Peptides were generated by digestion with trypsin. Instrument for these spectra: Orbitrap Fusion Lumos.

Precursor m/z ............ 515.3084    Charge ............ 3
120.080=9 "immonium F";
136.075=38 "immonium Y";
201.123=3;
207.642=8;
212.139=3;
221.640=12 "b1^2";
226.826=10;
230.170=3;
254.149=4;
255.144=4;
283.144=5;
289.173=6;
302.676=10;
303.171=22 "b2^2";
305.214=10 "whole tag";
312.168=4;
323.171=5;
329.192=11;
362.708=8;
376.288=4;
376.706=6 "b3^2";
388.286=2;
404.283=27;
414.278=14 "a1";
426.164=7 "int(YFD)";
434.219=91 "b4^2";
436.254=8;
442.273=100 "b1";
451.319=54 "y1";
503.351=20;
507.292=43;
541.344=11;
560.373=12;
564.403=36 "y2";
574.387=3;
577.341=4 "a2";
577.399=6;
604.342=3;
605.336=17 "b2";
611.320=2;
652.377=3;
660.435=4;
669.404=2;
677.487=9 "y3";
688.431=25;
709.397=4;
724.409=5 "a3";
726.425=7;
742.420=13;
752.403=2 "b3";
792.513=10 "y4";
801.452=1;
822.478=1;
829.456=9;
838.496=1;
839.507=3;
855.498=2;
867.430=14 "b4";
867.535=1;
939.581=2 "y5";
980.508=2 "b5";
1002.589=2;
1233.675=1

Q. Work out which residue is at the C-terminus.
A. Lysine, K.

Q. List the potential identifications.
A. [TMTpro]-HYFDLLK[TMTpro] (99%)